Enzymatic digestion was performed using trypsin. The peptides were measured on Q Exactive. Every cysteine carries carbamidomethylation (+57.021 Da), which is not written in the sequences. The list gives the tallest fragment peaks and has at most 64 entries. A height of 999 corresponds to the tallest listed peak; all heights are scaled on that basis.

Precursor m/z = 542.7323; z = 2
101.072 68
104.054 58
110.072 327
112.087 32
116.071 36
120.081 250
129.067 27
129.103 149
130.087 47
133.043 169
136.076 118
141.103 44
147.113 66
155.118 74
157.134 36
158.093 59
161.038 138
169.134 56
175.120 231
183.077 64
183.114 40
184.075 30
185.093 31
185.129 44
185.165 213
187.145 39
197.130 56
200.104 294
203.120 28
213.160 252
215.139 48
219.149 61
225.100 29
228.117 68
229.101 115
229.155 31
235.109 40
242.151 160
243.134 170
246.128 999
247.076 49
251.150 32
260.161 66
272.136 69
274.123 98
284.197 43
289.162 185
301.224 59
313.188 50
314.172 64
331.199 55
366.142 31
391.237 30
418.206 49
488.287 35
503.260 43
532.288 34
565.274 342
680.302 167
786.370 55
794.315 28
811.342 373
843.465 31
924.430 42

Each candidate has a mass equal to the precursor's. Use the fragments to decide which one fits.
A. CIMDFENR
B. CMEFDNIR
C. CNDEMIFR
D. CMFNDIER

It's A: CIMDFENR.

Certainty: secure
Peak identities:
y1: 175.120
y2: 289.162
y3: 418.206
y4: 565.274
y5: 680.302
y6: 811.342
y7: 924.430
b2: 274.123
y1-NH3: 158.093
y2-NH3: 272.136
y6-NH3: 794.315
a1: 133.043
a2: 246.128
int. MD: 247.076
Imm-M: 104.054
Imm-R-NH3: 112.087
Imm-F: 120.081